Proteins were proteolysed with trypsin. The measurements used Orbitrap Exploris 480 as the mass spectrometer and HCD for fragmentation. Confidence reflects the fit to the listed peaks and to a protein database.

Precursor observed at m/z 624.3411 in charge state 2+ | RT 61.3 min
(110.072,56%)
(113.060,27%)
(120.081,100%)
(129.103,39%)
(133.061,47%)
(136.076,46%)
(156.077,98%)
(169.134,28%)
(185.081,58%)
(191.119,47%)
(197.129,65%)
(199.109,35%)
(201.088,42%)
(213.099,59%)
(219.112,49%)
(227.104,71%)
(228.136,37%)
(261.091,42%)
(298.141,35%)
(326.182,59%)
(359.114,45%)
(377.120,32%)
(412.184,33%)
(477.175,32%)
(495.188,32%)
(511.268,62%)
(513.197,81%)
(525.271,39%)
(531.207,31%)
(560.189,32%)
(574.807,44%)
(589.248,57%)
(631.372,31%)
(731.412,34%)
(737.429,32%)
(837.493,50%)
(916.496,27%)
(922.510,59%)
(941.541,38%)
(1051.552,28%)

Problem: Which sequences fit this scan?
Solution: VPEANILGQIGH
How sure: 99%

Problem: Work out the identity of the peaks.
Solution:
- 110.07: immonium H
- 156.08: y1
- 169.13: a2
- 197.13: b2
- 213.10: y2
- 298.14: PEA internal
- 326.18: y3
- 412.18: PEAN internal
- 511.27: y5
- 525.27: PEANI internal
- 574.81: y11 2+
- 737.43: b7
- 922.51: b9
- 1051.55: y10

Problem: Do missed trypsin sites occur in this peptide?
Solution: It has none.

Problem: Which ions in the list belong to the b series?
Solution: b2, b7 and b9.

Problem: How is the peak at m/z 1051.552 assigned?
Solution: m/z 1051.552 is labelled y10, which refers to the last 10 residues (EANILGQIGH), charge 1+.